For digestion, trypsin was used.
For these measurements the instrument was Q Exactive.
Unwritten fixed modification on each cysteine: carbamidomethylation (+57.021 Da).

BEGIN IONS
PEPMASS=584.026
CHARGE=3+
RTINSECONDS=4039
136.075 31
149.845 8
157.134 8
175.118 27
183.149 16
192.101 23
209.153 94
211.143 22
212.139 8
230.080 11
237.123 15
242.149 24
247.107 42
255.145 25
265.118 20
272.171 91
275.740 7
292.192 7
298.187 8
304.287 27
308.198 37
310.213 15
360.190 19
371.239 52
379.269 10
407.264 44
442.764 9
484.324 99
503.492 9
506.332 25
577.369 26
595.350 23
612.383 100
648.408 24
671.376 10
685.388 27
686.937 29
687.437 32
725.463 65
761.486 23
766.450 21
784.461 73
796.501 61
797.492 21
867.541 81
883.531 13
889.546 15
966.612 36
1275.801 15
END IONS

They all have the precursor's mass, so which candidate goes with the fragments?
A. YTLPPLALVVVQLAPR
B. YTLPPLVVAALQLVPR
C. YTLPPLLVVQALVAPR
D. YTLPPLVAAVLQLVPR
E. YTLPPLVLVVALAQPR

Answer: B

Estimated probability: 99%
Explained peaks: 612.383 (y5) | 484.324 (y4) | 272.171 (y2) | 867.541 (y8) | 784.461 (b7) | 725.463 (y6) | 796.501 (y7) | 371.239 (y3) | 407.264 (int PPLV) | 247.107 (b2-H2O) | 308.198 (int LPP) | 966.612 (y9) | 687.437 (y13++ isotope) | 136.075 (imm. Y) | 686.937 (y13++) | 685.388 (b6) | 175.118 (y1) | 577.369 (int PPLVVA) | 506.332 (int PPLVV) | 255.145 (y2-NH3) | 242.149 (int LQ) | 595.350 (y5-NH3) | 211.143 (int LP) | 766.450 (b7-H2O) | 265.118 (b2) | 360.190 (b3-H2O) | 183.149 (int LP-CO) | 237.123 (a2) | 310.213 (int PLV) | 1275.801 (y12) | 883.531 (b8)